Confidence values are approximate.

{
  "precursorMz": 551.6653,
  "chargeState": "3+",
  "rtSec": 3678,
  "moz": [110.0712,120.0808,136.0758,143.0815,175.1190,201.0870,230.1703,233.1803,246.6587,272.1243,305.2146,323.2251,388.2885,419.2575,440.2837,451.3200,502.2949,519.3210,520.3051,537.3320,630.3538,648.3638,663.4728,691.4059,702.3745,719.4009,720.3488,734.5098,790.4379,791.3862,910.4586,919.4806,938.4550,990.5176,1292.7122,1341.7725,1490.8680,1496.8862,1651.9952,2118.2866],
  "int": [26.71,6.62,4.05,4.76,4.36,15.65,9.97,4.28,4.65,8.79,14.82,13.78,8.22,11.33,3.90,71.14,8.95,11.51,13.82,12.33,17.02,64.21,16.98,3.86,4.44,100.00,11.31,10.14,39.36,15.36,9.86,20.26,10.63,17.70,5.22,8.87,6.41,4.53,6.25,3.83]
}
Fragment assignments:
ion	m/z
b4	719.4009
y1	451.3200
b3	648.3638
b5	790.4379
b6	919.4806
b7	990.5176
b3-H2O	630.3538
y3	663.4728
AE internal	201.0870
tag ion	305.2146
b2	520.3051
b1	419.2575
y4	734.5098
b2-H2O	502.2949
AAE internal	272.1243
AA internal	143.0815
b4-NH3	702.3745
a4	691.4059
Sequence: [+304.2071]-NTQAAEALVK[+304.2071]
Conf.: 0.99
Not ruled out: none
Modifications: a TMTpro tag on the N-terminus and a TMTpro tag on K10; Elemental formula: C60[13C]14H127N15[15N]4O22; Share of listed intensity explained: 70%; Species: Rattus norvegicus; Order not fixed by the main ion series: L8-V9

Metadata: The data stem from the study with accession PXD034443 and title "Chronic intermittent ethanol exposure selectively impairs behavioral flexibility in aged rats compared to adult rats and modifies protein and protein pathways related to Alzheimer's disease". Organism: Rattus norvegicus. Sample details: material: hippocampus; time: young adult (8 weeks old at start); tmt mix: ethanol gavage and water gavage rats; fraction: 2. Enzyme used for proteolysis: trypsin. Spectra were acquired on Q Exactive HF.